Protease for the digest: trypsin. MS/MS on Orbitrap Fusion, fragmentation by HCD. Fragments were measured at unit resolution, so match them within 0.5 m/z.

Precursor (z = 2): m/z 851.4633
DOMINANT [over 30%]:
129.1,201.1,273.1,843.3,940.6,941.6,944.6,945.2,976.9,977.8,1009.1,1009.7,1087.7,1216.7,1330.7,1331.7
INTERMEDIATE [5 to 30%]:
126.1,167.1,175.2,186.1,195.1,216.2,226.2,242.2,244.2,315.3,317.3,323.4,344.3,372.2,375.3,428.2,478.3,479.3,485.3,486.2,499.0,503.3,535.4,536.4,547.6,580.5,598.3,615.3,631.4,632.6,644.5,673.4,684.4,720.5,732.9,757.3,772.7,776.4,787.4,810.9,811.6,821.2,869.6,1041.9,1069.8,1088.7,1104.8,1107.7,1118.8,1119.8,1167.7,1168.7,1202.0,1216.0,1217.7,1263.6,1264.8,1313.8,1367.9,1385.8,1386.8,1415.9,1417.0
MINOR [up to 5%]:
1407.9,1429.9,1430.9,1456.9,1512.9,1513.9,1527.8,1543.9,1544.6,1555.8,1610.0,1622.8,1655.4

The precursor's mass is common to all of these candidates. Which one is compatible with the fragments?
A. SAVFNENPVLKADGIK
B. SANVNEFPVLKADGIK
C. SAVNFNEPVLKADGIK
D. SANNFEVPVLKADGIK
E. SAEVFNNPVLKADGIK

Candidate B, SANVNEFPVLKADGIK. Matches among the b and y ions: 9 for A, 17 for B, 13 for C, 12 for D and 10 for E.

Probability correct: 99%
Interpreted peaks:
129.1	y1-H2O
242.2	y2-H2O
273.1	b3
317.3	y3
344.3	a4
372.2	b4
485.3	y5-H2O
503.3	y5
598.3	b6-NH3
615.3	b6
631.4	y6
772.7	y14 2+
940.6	y9
941.6	y9 isotope
1087.7	y10
1088.7	y10 isotope
1216.7	y11
1217.7	y11 isotope
1330.7	y12
1331.7	y12 isotope
1367.9	b13-H2O
1385.8	b13
1386.8	b13 isotope
1429.9	y13
1527.8	a15
1543.9	y14
1555.8	b15